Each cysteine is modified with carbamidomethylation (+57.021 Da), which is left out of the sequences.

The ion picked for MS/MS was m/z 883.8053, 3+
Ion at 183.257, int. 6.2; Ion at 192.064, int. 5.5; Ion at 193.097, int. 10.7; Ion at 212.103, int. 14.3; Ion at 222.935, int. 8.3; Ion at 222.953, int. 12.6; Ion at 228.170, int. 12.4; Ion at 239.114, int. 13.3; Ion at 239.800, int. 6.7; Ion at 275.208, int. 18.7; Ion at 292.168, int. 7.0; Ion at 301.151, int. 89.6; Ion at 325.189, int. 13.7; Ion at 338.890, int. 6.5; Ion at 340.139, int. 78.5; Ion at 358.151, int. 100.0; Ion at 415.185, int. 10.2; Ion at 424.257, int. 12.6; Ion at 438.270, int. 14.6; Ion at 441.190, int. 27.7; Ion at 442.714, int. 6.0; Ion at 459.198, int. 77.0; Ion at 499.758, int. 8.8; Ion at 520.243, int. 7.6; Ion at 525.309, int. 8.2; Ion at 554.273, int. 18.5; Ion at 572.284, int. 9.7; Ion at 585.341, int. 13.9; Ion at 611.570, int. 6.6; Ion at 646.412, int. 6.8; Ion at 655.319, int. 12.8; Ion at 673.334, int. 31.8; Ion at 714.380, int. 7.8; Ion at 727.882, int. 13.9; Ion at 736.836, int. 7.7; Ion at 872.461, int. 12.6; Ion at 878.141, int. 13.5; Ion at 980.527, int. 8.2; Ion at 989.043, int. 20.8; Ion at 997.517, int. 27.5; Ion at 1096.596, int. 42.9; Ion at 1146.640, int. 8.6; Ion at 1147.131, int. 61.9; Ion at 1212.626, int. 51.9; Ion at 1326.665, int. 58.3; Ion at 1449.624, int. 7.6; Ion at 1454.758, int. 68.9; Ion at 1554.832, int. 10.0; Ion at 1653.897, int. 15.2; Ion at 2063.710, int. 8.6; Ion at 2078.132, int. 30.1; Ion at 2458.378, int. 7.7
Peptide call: GYHTITPNIVVKNGEQAIEFYKK
Confidence in the match: confident
Next best: none found
Modified residues: none; Molecular formula: C122H189N31O35; Monoisotopic mass: 2648.3962 Da; Mass error: -0.8 ppm; Matched intensity: 73%; Bonds covered: 14 of 22; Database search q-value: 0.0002; Protein match: Putative glyoxalase/bleomycin resistance protein/dioxygenase (NVIE_025150, A0A060HJQ9); Residues: 13-35; Precursor neutral mass: 2648.394 Da
Peak annotations: 275.208 [y2] | 438.270 [y3] | 585.341 [y4] | 714.380 [y5] | 1212.626 [y10] | 1326.665 [y11] | 1454.758 [y12] | 727.882 [y12(2+)] | 989.043 [y17(2+)] | 2078.132 [y18] | 1146.640 [y20(2+)] | 358.151 [b3] | 459.198 [b4] | 572.284 [b5] | 673.334 [b6] | 442.714 [b8(2+)] | 997.517 [b9] | 1096.596 [b10] | 980.527 [y17-NH3(2+)] | 340.139 [b3-H2O] | 441.190 [b4-H2O] | 554.273 [b5-H2O] | 655.319 [b6-H2O] | 193.097 [a2] | 878.141 [p-NH3(3+)] | 212.103 [internal PN] | 228.170 [internal VK] | 239.114 [internal HT] | 292.168 [internal YK] | 325.189 [internal PNI] | 424.257 [internal PNIV]

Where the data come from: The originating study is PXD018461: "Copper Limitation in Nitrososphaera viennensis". In terms of species, the sample is from Nitrososphaera viennensis EN76. The protease here was trypsin. Data were collected on Q Exactive Plus. Multiply charged fragments may be listed at their singly charged m/z, since the data were charge-deconvoluted.